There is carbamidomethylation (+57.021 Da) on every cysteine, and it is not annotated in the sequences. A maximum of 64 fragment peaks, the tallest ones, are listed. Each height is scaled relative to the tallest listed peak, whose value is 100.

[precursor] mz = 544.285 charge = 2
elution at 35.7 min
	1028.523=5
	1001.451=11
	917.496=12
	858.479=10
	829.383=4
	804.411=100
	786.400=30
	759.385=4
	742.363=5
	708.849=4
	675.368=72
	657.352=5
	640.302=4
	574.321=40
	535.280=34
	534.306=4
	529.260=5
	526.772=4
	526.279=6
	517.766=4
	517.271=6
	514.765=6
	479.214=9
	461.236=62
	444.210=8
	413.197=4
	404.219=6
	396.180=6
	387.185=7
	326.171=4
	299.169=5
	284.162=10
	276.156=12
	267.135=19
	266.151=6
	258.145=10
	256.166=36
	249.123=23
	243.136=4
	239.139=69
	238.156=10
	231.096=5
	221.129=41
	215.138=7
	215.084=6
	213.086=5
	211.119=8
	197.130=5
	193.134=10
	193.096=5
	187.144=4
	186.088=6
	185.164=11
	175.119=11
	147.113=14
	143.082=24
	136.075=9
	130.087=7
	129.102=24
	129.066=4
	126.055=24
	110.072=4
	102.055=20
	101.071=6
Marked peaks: 101.071 is imm(Q) | 102.055 is imm(E) | 129.102 is y(1)-H2O | 130.087 is y(1)-NH3 | 143.082 is a(1) | 147.113 is y(1) | 186.088 is int(GQ) | 187.144 is int(TL-CO) | 197.130 is int(TL-H2O) | 213.086 is int(ET-H2O) | 215.138 is int(TL) | 231.096 is int(ET) | 243.136 is int(LE) | 256.166 is a(2) | 258.145 is y(2)-H2O | 266.151 is b(2)-H2O | 267.135 is b(2)-NH3 | 276.156 is y(2) | 284.162 is b(2) | 299.169 is int(LGQ) | 387.185 is y(3)-NH3 | 396.180 is b(3)-NH3 | 404.219 is y(3) | 444.210 is y(4)-NH3 | 461.236 is y(4) | 535.280 is p-H2O++ | 574.321 is y(5) | 657.352 is y(6)-H2O | 675.368 is y(6) | 786.400 is y(7)-H2O | 804.411 is y(7) | 917.496 is y(8)
Assignment: (ac)-QLETLGQEK
Assignment confidence: very high
Modified residues: acetylation on the N-terminus
Theoretical neutral mass: 1086.5557 Da
Explained intensity: 65%
Organism: Homo sapiens
Order taken from the database: none

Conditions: The sample was taken from Homo sapiens. Digestion was done with trypsin. The experiment used HCD for fragmentation.